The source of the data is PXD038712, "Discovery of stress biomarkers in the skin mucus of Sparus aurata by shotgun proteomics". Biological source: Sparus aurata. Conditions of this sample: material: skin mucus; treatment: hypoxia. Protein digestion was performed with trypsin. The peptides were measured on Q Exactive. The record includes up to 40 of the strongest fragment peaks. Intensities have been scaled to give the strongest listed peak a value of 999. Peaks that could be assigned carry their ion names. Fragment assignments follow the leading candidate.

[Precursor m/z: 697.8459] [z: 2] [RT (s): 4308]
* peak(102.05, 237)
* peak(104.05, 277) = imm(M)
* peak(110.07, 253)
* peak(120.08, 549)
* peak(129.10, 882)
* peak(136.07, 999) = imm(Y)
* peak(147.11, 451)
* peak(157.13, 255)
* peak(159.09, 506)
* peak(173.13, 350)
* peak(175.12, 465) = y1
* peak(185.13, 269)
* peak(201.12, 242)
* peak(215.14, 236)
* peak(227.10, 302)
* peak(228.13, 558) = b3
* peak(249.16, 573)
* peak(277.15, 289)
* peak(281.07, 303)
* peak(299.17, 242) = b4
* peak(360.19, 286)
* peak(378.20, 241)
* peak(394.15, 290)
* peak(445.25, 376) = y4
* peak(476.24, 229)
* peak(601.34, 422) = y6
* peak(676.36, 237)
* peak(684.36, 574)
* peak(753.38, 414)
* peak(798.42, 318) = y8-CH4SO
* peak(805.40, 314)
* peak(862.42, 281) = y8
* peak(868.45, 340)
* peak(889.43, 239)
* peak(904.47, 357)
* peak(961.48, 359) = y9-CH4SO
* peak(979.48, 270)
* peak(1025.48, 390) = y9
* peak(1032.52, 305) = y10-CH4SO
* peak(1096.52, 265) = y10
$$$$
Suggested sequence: GGIAAYNM(ox)GVGNVR
How sure: 99%
Other candidates: -
Modified residues: oxidation on M8
Elemental formula: C58H95N19O19S
Error: +0.0 ppm
Explained intensity: 36%
Backbone bonds with an ion: 7 of 13
From protein: Lysozyme g (LOC115585860, A0A671VMJ6)
Species: Sparus aurata
Order taken from the database: G1-I3, N7-M8, G9-V10, G11-V13